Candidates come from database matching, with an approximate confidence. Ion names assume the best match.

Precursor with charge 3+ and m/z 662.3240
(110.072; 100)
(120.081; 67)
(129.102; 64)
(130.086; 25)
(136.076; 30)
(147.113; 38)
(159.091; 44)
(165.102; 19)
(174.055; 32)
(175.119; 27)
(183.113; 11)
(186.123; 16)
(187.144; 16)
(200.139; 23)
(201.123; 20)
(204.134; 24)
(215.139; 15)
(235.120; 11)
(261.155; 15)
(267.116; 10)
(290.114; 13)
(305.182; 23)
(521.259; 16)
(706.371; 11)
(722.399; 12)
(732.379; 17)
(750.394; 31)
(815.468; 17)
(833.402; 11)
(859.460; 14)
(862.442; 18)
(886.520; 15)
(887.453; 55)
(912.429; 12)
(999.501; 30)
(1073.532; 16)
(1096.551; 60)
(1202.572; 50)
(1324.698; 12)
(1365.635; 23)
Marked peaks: 110.07 -> H immonium; 120.08 -> F immonium; 129.10 -> y1-18; 130.09 -> y1-17; 136.08 -> Y immonium; 147.11 -> y1; 159.09 -> W immonium; 186.12 -> y2-18; 204.13 -> y2; 305.18 -> y3; 521.26 -> y5; 722.40 -> a6; 732.38 -> b6-18; 750.39 -> b6; 859.46 -> a7; 887.45 -> b7; 912.43 -> y8; 1073.53 -> b8; 1202.57 -> b9; 1365.64 -> b10
Assignment: RPFTFTHWEYVSETGK
Est. probability: 99%
Mods: none
Chemical formula: C93H129N23O26
Precursor mass error: +1.1 ppm
Share of listed intensity explained: 64%
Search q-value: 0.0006
Protein: Uncharacterized protein LOC118279355 (LOC118279355, A0A9R0DI96)
Location: 30-45
Stretches of unproven order: R1-T6, S12-E13

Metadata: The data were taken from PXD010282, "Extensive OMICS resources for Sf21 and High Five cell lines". Organisms in this study: Spodoptera frugiperda and Trichoplusia ni. The sample: strain: Sf21; material: cells; extract: tryptic peptides, high pH reversed-phase prefractionated; method: MaxQuant Andromeda peak list, HCD FTMS. Protease for the digest: trypsin. Charge deconvolution was applied to those fragments whose charge was readable.